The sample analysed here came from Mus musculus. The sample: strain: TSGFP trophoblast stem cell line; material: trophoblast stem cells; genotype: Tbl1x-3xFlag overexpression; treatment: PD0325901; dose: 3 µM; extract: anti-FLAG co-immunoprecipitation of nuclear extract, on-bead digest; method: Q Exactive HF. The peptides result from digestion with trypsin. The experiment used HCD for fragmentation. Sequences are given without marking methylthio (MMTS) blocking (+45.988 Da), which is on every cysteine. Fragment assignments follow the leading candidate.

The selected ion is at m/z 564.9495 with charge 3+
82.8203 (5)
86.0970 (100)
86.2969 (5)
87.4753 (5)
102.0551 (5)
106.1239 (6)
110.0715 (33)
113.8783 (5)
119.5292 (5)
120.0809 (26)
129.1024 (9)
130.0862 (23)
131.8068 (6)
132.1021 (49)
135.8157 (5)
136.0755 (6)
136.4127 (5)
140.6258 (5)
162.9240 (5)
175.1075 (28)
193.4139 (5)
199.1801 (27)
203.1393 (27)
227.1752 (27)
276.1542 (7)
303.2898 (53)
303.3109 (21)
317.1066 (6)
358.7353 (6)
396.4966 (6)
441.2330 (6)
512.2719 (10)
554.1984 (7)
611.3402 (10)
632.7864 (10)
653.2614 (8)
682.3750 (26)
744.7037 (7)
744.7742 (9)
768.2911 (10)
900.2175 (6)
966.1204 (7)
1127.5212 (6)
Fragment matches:
| m/z | ion |
|---|---|
| 276.1542 | y2 +EK |
| 554.1984 | y4 +CE |
| 653.2614 | y5 +V |
| 768.2911 | y6 +D |
| 1127.5212 | y9 +FLV |
| 632.7864 | y10++ +H |
| 129.1024 | y1-H2O |
| 130.0862 | y1-NH3 |
| 175.1075 | a2 |
| 199.1801 | internal LL-CO |
| 227.1752 | internal LL |
| 86.0970 | immonium L/I |
| 102.0551 | immonium E |
| 110.0715 | immonium H |
| 120.0809 | immonium F |
Rank 1: TTLLHFLVDVCEEK [0.90]
PTMs: only the fixed ones
Molecular formula: C75H121N17O23S2
Calculated monoisotopic mass: 1691.8263 Da
Precursor error: +0.2 ppm
Share of listed intensity explained: 51%
Bonds covered: 6 of 13
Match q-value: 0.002
Protein match: Protein diaphanous homolog 3 (Diaph3, Q9Z207)
Taxon: Mus musculus
Residues the ladder does not order: T1-L4, F6-V8, C11-E12, E13-K14